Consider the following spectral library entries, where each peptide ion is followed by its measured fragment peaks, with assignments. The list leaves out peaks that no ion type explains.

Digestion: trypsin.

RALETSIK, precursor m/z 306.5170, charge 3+
86.099;15 = imm. L/I
102.056;11 = imm. E
129.100;6 = y1-H2O
130.086;7 = y1-NH3
147.112;12 = y1
200.149;13 = a2
211.116;2 = b2-NH3
228.144;54 = b2
260.194;13 = y2
313.231;25 = a3
341.229;100 = b3
347.226;34 = y3
430.266;3 = y4-H2O
448.275;67 = y4
470.271;48 = b4
559.307;41 = y5-H2O
571.321;4 = b5
577.314;18 = y5
640.340;5 = b6-H2O
Conf.: near certain

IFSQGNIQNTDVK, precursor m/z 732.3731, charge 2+
84.083;15 = imm. K-NH3
86.100;71 = imm. L/I
120.084;88 = imm. F
147.115;24 = y1
233.167;100 = a2
246.186;37 = y2
261.164;25 = b2
331.131;17 = int NTD
462.254;27 = y4
576.297;30 = y5
686.341;22 = y6-H2O
687.330;21 = y6-NH3
704.370;24 = y6
817.442;18 = y7
988.492;39 = y9
1203.610;23 = y11
Conf.: near certain

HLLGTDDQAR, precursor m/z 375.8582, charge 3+
175.116;65 = y1
223.154;19 = a2
246.155;93 = y2
251.148;73 = b2
346.221;26 = b3-H2O
357.186;35 = y3-NH3
369.859;31 = precursor-H2O(3+)
374.212;96 = y3
421.253;58 = b4
489.240;100 = y4
504.295;56 = b5-H2O
522.304;34 = b5
604.268;21 = y5
619.323;25 = b6-H2O
637.322;49 = b6
Conf.: near certain